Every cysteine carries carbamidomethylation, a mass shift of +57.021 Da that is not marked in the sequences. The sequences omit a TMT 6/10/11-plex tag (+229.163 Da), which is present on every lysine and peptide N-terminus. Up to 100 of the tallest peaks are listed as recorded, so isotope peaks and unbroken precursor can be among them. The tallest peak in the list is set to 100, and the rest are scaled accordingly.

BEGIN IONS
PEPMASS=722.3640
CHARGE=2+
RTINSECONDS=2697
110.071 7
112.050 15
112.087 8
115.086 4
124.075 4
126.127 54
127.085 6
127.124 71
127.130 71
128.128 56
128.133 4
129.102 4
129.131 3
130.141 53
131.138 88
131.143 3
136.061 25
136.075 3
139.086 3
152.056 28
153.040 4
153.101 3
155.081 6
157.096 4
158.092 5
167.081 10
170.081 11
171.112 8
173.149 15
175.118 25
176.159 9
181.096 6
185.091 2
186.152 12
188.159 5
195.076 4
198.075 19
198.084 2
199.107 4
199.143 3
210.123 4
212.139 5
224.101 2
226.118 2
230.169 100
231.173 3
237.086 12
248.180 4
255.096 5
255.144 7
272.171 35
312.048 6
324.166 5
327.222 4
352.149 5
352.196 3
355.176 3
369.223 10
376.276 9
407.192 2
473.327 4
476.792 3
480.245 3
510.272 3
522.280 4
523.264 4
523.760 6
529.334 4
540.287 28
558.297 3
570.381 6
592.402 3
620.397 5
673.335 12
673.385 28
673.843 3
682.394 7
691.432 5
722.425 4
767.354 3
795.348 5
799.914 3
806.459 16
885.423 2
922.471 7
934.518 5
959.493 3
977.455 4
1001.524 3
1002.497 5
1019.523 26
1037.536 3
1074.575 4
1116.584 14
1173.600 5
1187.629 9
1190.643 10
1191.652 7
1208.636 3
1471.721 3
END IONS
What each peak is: 175.118 = y1 +R; 272.171 = y2 +P; 327.222 = b1 +P; 620.397 = b4 +PPV; 691.432 = b5 +A; 806.459 = b6 +D; 934.518 = b7 +Q; 158.092 = y1-NH3; 255.144 = y2-NH3; 540.287 = y5-H3PO4; 922.471 = y9-H3PO4; 1019.523 = y10-H3PO4; 1074.575 = b9-H3PO4; 592.402 = a4; 480.245 = int. PPVAD; 112.087 = immonium R-NH3; 230.169 = intact tag; 126.127 = tag reporter; 127.124 = tag reporter; 127.130 = tag reporter; 128.128 = tag reporter; 128.133 = tag reporter; 129.131 = tag reporter; 130.141 = tag reporter; 131.138 = tag reporter; 131.143 = tag reporter; 231.173 = intact tag 13C
Assignment: PPPVADQAS[Phospho]PR, 0.99
Chemical formula: C57[13C]4H100N16[15N]O21P | Calculated monoisotopic mass: 1442.7122 Da | Error: +0.9 ppm | Explained intensity: 59% | Backbone bonds with an ion: 7 of 10 | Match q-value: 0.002 | Observed mass: 1442.713 Da | Peptide ends: one end was not made by the enzyme | Order taken from the database: P2-V4, A8-S9

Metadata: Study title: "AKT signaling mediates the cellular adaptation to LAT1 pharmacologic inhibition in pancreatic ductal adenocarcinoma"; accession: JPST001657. Material from Homo sapiens was analysed. Peptides were generated by digestion with trypsin. MS/MS acquired on Q Exactive.